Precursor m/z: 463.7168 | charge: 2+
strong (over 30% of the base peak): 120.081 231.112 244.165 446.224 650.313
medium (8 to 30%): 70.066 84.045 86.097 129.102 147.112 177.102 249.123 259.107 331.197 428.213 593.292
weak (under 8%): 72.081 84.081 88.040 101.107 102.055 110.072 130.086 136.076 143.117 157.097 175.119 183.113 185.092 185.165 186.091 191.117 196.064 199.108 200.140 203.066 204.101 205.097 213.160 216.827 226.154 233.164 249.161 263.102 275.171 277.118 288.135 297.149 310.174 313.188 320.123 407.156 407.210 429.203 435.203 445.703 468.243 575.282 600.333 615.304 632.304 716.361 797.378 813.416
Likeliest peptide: EFGFDSPK - 0.99
Mods: none
Calculated mass: 925.4181 Da
Bonds covered: 7 of 7
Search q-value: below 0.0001
Taxon: Danio rerio
Precursor neutral mass: 925.419 Da
Residues the ladder does not order: none
Fragment matches:
* 70.07 = immonium P
* 84.05 = immonium E-H2O
* 84.08 = immonium K-NH3
* 88.04 = immonium D
* 101.11 = immonium K
* 102.06 = a1+
* 120.08 = immonium F
* 129.10 = y1-H2O+
* 130.09 = y1-NH3+
* 147.11 = y1+
* 157.10 = int SP-CO
* 177.10 = int FG-CO
* 185.09 = int SP
* 203.07 = int DS
* 205.10 = int FG
* 226.15 = y2-H2O+
* 244.17 = y2+
* 249.12 = a2+
* 259.11 = b2-H2O+
* 263.10 = int FD
* 277.12 = b2+
* 297.15 = y5++
* 313.19 = y3-H2O+
* 320.12 = int GFD
* 331.20 = y3+
* 407.16 = int GFDS
* 428.21 = y4-H2O+
* 446.22 = y4+
* 575.28 = y5-H2O+
* 593.29 = y5+
* 632.30 = y6-H2O+
* 650.31 = y6+
* 797.38 = y7+

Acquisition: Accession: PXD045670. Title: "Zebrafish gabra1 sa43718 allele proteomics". The origin of the sample is Danio rerio. Sample conditions: material: whole brain homogenate. For digestion, trypsin was used. Data acquired on Q Exactive.